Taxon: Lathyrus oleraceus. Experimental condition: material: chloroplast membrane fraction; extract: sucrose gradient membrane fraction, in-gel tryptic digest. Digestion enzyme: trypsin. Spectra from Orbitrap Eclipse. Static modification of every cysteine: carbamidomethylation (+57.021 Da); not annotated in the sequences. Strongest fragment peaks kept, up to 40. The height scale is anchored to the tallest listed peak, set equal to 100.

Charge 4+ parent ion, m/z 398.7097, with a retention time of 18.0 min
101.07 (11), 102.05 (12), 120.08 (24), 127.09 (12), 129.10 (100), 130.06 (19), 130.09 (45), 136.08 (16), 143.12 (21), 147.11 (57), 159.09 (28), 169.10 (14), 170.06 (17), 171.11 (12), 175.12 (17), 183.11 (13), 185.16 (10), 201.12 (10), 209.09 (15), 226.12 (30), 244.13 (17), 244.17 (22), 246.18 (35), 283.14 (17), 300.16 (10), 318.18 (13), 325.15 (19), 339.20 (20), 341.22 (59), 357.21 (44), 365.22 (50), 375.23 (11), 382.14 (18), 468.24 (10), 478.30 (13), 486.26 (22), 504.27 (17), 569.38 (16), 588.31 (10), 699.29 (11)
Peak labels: y1 +K at 147.11 | y2 +V at 246.18 | y3 +E at 375.23 | y4 +E at 504.27 | b2 +DK at 244.13 | b3 +L at 357.21 | y1-H2O at 129.10 | y1-NH3 at 130.09 | y4-H2O at 486.26 | b2-H2O at 226.12 | b3-H2O at 339.20 | immonium E at 102.05
Rank 1: DKLNSVKDTSEEVK
Posterior probability: 99%
PTMs: none
Elemental formula: C66H114N18O27
Precursor error: -0.2 ppm
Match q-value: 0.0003
Protein match: ATP synthase subunit b', chloroplastic (KIW84_020201, A0A9D5B718)
Protein's organism: Pisum sativum